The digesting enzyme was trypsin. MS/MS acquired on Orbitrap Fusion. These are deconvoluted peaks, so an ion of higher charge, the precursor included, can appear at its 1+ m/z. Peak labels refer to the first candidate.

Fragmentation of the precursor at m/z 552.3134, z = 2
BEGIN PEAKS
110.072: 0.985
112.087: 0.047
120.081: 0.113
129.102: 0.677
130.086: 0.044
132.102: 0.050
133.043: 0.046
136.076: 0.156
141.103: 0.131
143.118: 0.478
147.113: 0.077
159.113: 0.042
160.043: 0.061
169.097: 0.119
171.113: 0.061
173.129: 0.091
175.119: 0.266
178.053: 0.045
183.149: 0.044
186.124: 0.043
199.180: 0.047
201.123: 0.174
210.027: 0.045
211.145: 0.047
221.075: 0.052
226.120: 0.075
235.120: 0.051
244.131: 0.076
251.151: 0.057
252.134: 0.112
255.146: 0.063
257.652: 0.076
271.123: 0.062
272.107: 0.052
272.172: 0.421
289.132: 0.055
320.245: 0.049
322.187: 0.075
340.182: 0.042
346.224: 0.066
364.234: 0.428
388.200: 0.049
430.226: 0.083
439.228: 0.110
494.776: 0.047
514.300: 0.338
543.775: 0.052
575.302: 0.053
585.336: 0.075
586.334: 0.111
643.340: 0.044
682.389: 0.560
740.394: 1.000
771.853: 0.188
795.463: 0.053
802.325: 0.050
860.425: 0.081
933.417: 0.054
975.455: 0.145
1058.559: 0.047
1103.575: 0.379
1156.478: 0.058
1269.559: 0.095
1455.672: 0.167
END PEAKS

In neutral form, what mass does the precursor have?
First m/z − 1.00728, then × 2: 1102.612 Da.

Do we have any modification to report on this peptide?
No modifications to list.

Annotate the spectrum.
y6 = 740.39; H immonium = 110.07; b3 = 364.23; y2 = 272.17; y1 = 175.12; y7²⁺ = 439.23; y7-H2O²⁺ = 430.23; y7-NH3 = 860.43; b3-H2O = 346.22; y2-NH3 = 255.15; R-NH3 immonium = 112.09; a2 = 199.18; y5 = 643.34

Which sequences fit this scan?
{"ILHPIEEPR": "98%"}

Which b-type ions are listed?
b3.

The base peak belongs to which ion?
The ion observed at m/z 740.394 is y6. It represents the last 6 residues (PIEEPR), charge 1+.

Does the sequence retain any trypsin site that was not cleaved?
No, none.